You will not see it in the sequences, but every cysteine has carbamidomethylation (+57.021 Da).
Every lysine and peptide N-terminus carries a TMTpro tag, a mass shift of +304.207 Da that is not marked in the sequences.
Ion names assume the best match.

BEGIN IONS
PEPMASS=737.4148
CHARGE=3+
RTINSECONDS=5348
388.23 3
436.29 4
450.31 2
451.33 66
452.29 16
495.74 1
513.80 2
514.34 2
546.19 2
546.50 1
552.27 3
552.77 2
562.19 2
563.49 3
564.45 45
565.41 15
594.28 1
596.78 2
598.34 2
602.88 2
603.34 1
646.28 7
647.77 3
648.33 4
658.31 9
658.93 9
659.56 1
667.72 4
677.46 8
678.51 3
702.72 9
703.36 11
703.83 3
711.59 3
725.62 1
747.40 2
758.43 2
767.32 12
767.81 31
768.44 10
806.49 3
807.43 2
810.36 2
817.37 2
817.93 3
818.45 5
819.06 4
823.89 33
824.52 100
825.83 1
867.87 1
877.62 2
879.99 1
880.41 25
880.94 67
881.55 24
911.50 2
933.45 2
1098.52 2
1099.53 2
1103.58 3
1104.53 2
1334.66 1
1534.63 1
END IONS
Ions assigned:
y1 451.33
y2 564.45
y3 677.46
y4 806.49
y5 877.62
b1 436.29
b3 648.33
b4 747.40
b6 933.45
b8 1103.58
b8++ 552.27
b11++ 702.72
b12++ 767.81
b13++ 823.89
b14++ 880.94
b10-H2O++ 658.31
y1 13C 452.29
y2 13C 565.41
y3 13C 678.51
y4 13C 807.43
b8 13C 1104.53
Leading candidate: MPDVGEGLTEAEILK
Certainty: confident, 99%
PTMs: only the fixed ones
Error: +2.9 ppm
Share of listed intensity explained: 55%
Bonds covered: 10 of 14
Order taken from the database: P2-D3, G5-E6, G7-L8, T9-E10

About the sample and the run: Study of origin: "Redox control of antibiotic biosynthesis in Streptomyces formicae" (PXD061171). Organism: Streptomyces formicae. Sample conditions: material: whole-cell biomass; medium: SFM agar; time: 5 days growth. Protein digestion was performed with trypsin. Instrument: Orbitrap Eclipse (fragmentation by CID). Low-resolution MS/MS; allow 0.5 m/z on fragment masses.